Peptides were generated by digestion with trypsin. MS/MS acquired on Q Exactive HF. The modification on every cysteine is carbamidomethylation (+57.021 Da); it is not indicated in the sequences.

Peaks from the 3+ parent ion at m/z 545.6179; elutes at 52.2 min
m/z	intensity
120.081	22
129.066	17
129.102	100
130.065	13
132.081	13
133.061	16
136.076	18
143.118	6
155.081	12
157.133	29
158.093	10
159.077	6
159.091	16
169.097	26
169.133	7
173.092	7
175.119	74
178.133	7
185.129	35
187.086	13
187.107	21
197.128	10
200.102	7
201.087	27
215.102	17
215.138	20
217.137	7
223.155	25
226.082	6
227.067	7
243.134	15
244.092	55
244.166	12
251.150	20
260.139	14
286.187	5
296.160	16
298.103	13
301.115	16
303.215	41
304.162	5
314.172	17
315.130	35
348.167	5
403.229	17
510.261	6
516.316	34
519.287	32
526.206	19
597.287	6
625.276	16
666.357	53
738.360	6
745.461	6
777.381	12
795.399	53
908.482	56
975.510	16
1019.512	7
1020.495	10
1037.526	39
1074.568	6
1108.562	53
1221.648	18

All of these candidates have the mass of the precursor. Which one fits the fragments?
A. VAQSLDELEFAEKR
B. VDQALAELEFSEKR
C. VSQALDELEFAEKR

Answer: B
Matched b and y ions by option: 2 for A, 10 for B and 3 for C.

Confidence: 99%
Peak labels: Imm-F 120.081, y1-NH3 158.093, y1 175.119, a2 187.107, b2 215.102, y2-NH3 286.187, internal LAE-H2O 296.160, y2 303.215, internal LAE 314.172, internal DQA 315.130, b5-NH3 510.261, y4 519.287, y5 666.357, y6-H2O 777.381, y6 795.399, y7 908.482, y8-H2O 1019.512, y8-NH3 1020.495, y8 1037.526, y9 1108.562, y10 1221.648